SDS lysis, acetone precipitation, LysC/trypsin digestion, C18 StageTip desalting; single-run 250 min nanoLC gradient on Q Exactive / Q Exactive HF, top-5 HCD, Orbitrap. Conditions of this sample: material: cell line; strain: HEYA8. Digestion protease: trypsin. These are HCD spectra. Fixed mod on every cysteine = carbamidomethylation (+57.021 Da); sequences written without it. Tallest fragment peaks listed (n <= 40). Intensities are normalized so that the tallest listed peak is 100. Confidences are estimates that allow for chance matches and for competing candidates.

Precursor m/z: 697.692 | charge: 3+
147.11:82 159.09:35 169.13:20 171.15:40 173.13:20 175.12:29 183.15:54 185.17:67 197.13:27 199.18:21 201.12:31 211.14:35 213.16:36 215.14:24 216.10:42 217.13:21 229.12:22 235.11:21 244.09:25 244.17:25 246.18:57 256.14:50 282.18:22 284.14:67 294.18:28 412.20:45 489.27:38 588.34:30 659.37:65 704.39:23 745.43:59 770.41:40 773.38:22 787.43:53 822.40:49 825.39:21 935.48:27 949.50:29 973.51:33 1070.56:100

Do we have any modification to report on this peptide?
Nope.

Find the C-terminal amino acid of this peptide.
Residue: lysine (K).

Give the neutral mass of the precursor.
From (m/z − 1.00728) × 3 we get 2090.054 Da.

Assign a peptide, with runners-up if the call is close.
IVNTESFVMPWQAVQDVK
Reliability: near certain, 99%

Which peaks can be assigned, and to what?
1070.56 y9, 147.11 y1, 284.14 PW internal, 185.17 a2, 659.37 y6, 246.18 y2, 787.43 y7, 256.14 PW-CO internal, 412.20 PWQ internal, 216.10 NT internal, 770.41 y7-NH3, 489.27 y4, 213.16 b2, 159.09 Imm-W, 973.51 y8, 588.34 y5, 244.09 QD internal, 773.38 b7-H2O, 235.11 SF internal

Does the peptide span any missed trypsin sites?
No missed sites.

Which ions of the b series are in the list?
b2.

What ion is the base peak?
The peak at m/z 1070.56 is the ion y9, which here means the last 9 residues (PWQAVQDVK), charge 1+.

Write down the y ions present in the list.
y1, y2, y4, y5, y6, y7, y8 and y9.